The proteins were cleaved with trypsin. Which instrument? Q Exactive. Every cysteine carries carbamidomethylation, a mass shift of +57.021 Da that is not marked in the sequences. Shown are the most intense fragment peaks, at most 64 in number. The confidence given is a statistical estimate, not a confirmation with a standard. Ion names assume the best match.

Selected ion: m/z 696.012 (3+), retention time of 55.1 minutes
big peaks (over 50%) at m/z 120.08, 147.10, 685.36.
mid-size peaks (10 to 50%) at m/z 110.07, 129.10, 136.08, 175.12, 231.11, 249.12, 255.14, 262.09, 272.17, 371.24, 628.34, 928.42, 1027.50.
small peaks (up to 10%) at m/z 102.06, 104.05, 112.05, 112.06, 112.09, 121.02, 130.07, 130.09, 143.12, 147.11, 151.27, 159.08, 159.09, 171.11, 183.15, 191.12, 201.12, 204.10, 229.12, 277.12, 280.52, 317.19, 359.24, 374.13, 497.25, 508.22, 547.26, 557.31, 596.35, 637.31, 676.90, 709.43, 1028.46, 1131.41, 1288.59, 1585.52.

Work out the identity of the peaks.
175.12 y1; 272.17 y2; 371.24 y3; 557.31 y5; 628.34 y6; 685.36 y7; 637.31 b5; 928.42 b8; 1027.50 b9; 1288.59 b11; 255.14 y2-NH3; 102.06 a1; 143.12 internal LG-CO; 159.08 internal AS; 171.11 internal LG; 262.09 internal M[Oxidation]N; 104.05 M immonium; 110.07 H immonium; 112.09 R-NH3 immonium; 120.08 F immonium; 159.09 W immonium

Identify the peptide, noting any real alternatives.
  EWLHASFGVM[Oxidation]NLGAADVPR: 0.99

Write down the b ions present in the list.
b5, b8, b9 and b11.

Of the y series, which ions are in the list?
y1, y2, y3, y5, y6 and y7.

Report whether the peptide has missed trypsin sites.
None.

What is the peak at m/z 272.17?
m/z 272.17 represents y2, namely the last 2 residues (PR), charge 1+.